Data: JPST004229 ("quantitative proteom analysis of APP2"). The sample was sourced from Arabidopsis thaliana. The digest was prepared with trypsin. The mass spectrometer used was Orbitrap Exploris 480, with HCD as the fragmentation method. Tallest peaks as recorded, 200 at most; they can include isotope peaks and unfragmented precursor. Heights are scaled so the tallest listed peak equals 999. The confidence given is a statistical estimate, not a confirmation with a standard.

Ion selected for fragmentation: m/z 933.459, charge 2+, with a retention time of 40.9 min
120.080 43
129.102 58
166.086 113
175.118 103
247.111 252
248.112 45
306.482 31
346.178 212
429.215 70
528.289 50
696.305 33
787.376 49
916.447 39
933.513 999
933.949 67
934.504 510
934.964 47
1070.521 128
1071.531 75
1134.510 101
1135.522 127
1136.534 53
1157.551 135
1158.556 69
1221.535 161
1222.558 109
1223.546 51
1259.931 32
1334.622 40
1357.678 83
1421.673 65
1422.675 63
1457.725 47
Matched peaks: 175.118 y1+; 247.111 b2+; 248.112 b2+ iso1; 346.178 b3+; 696.305 y6+; 916.447 y9-CH4SO+; 1070.521 y11-CH4SO+; 1071.531 y11-CH4SO+ iso1; 1134.510 y11+; 1135.522 y11+ iso1; 1136.534 y11+ iso2; 1157.551 y12-CH4SO+; 1158.556 y12-CH4SO+ iso1; 1221.535 y12+; 1334.622 y13+; 1421.673 y14+; 1422.675 y14+ iso1; 1457.725 b15-H2O+
Best hit: VM[+15.9949]VVSISPGNGISM[+15.9949]AESR
Estimated probability: 0.90
Formula: C76H132N22O28S2; Monoisotopic mass: 1864.9023 Da; Explained intensity: 43%; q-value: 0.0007; Species: Arabidopsis thaliana; Observed mass: 1864.903 Da